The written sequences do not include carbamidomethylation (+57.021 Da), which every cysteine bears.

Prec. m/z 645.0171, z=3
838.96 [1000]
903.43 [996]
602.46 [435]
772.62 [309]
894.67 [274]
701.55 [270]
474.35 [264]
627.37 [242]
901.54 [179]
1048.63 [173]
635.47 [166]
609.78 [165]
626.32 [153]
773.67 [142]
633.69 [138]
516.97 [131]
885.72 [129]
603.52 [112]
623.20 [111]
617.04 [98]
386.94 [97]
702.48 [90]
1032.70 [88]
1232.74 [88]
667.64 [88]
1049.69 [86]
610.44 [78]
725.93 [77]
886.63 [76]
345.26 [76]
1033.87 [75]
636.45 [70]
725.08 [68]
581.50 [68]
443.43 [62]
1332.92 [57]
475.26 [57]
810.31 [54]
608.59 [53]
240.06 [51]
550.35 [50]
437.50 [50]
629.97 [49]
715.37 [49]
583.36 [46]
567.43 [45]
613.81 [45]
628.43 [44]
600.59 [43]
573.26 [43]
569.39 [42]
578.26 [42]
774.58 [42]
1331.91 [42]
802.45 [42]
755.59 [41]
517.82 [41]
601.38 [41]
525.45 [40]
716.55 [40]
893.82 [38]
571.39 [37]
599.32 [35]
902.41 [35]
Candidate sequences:
1. KEGGLDDSVFIAVKEIGR (prob. 99%)
Calculated mass: 1932.0316 Da; Precursor error: -1.1 ppm; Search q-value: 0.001; Organism: Mus musculus; Measured neutral mass: 1932.029 Da; Residues the ladder does not order: E2-L5, I16-R18
Annotated peaks:
838.96 [1000] = none
903.43 [996] = y17++
602.46 [435] = y5
772.62 [309] = y7
894.67 [274] = none
701.55 [270] = y6
474.35 [264] = y4
627.37 [242] = none
901.54 [179] = b9
1048.63 [173] = b10
635.47 [166] = none
609.78 [165] = y11++
626.32 [153] = none
773.67 [142] = y7 M+1
633.69 [138] = none
516.97 [131] = y9++
885.72 [129] = y8
603.52 [112] = y5 M+1
623.20 [111] = none
617.04 [98] = b12++
386.94 [97] = y7++
702.48 [90] = y6 M+1
1032.70 [88] = y9
1232.74 [88] = b12
667.64 [88] = y12++
1049.69 [86] = b10 M+1
610.44 [78] = none
725.93 [77] = none
886.63 [76] = y8 M+1
345.26 [76] = y3
1033.87 [75] = none
636.45 [70] = none
725.08 [68] = y13++
581.50 [68] = b11++
443.43 [62] = y8++
1332.92 [57] = none
475.26 [57] = y4 M+1
810.31 [54] = none
608.59 [53] = none
240.06 [51] = none
550.35 [50] = none
437.50 [50] = none
629.97 [49] = none
715.37 [49] = b7
583.36 [46] = b6-NH3
567.43 [45] = none
613.81 [45] = none
628.43 [44] = none
600.59 [43] = none
573.26 [43] = none
569.39 [42] = none
578.26 [42] = none
774.58 [42] = none
1331.91 [42] = b13
802.45 [42] = b8
755.59 [41] = y7-NH3
517.82 [41] = none
601.38 [41] = none
525.45 [40] = none
716.55 [40] = none
893.82 [38] = none
571.39 [37] = none
599.32 [35] = none
902.41 [35] = b9 M+1

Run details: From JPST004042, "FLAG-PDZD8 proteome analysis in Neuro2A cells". Sampled organism(s): Mus musculus. The sample: strain: Neuro2A; material: cells; extract: anti-FLAG immunoprecipitate, SDS-PAGE separated. Cleavage enzyme: trypsin. MS used: LTQ Orbitrap. Expect fragment mass errors of up to 0.5 m/z.